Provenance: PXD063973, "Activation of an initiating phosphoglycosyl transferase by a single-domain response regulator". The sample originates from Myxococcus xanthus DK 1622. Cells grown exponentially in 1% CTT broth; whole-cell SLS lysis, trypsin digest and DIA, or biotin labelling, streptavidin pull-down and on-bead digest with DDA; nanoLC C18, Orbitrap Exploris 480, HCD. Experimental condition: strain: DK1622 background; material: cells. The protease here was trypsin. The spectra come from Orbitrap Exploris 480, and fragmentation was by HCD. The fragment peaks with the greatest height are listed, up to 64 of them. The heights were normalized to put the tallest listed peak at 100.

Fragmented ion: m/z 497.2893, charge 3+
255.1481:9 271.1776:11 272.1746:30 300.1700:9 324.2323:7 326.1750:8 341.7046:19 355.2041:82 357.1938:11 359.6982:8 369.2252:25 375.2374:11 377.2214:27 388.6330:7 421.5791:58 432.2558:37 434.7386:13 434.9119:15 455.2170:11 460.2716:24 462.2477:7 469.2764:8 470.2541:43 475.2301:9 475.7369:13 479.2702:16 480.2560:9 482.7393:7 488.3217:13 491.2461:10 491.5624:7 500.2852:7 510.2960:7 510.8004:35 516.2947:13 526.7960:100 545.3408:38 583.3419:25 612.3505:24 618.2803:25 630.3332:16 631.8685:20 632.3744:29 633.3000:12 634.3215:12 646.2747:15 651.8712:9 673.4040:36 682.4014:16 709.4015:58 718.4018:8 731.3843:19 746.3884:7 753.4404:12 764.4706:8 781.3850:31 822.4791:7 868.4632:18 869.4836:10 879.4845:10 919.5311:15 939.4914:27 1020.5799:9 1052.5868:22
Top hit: GLWITPLPPDKPR (99%)
Mods: none; Mass error: +0.5 ppm; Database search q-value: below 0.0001; Protein match: FAD-binding domain protein (MXAN_4302, Q1D4E6); Order taken from the database: G1-W3, P9-K11, P12-R13
Interpreted peaks:
255.1481 9 y2-NH3
271.1776 11 none
272.1746 30 y2
300.1700 9 none
324.2323 7 none
326.1750 8 none
341.7046 19 none
355.2041 82 y6(2+)
357.1938 11 b3
359.6982 8 none
369.2252 25 none
375.2374 11 none
377.2214 27 none
388.6330 7 none
421.5791 58 none
432.2558 37 none
434.7386 13 none
434.9119 15 none
455.2170 11 none
460.2716 24 y8(2+)
462.2477 7 none
469.2764 8 none
470.2541 43 none
475.2301 9 none
475.7369 13 none
479.2702 16 none
480.2560 9 none
482.7393 7 none
488.3217 13 none
491.2461 10 none
491.5624 7 none
500.2852 7 none
510.2960 7 none
510.8004 35 y9(2+)
516.2947 13 none
526.7960 100 none
545.3408 38 none
583.3419 25 none
612.3505 24 y5
618.2803 25 none
630.3332 16 none
631.8685 20 none
632.3744 29 none
633.3000 12 none
634.3215 12 none
646.2747 15 none
651.8712 9 y11-NH3(2+)
673.4040 36 none
682.4014 16 none
709.4015 58 y6
718.4018 8 none
731.3843 19 none
746.3884 7 none
753.4404 12 none
764.4706 8 none
781.3850 31 none
822.4791 7 y7
868.4632 18 none
869.4836 10 none
879.4845 10 none
919.5311 15 y8
939.4914 27 none
1020.5799 9 y9
1052.5868 22 none